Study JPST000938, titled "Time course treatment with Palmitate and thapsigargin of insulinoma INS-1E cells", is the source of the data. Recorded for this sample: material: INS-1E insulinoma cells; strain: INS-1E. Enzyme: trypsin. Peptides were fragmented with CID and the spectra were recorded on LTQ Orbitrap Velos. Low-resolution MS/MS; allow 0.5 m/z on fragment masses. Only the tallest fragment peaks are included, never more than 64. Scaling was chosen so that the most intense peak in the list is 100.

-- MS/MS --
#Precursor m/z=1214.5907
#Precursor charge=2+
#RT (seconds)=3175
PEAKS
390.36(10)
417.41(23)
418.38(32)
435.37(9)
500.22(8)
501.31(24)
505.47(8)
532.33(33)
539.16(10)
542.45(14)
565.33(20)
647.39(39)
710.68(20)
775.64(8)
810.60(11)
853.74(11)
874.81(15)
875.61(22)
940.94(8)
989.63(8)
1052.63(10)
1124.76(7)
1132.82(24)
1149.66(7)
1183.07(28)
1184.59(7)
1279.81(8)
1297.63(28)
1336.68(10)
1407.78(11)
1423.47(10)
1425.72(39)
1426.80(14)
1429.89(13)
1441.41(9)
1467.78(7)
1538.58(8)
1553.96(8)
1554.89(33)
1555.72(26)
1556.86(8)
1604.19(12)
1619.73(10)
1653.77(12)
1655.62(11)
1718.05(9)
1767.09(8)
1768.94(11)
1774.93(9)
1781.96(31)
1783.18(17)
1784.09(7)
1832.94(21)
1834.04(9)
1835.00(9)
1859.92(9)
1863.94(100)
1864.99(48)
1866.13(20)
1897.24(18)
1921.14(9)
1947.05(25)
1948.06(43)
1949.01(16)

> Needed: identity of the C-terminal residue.
R = arginine.

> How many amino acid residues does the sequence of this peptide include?
A total of 17 residues.

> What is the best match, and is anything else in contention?
(itraq8)-LM(ox)PLVEEFC(cam)NLDDDELR (99%)

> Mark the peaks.
- y3, 417.41
- y4, 532.33
- y5, 647.39
- y7, 875.61
- y8, 989.63
- y9, 1149.66
- y11, 1425.72
- y12, 1554.89
- y13, 1653.77
- y14, 1767.09
- y15, 1863.94
- b1, 418.38
- b2, 565.33
- b4, 775.64
- b5, 874.81
- b7, 1132.82
- b8, 1279.81
- b10, 1553.96
- b12, 1781.96
- b13, 1897.24
- y11-H2O, 1407.78
- a1, 390.36
- y11 13C, 1426.80
- y12 13C, 1555.72
- y15 13C, 1864.99

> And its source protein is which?
Cullin-associated NEDD8-dissociated protein 2 (Cand2, Q9R0L4, Rattus norvegicus), residues 297 to 313.

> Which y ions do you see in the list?
y3, y4, y5, y7, y8, y9, y11, y12, y13, y14 and y15.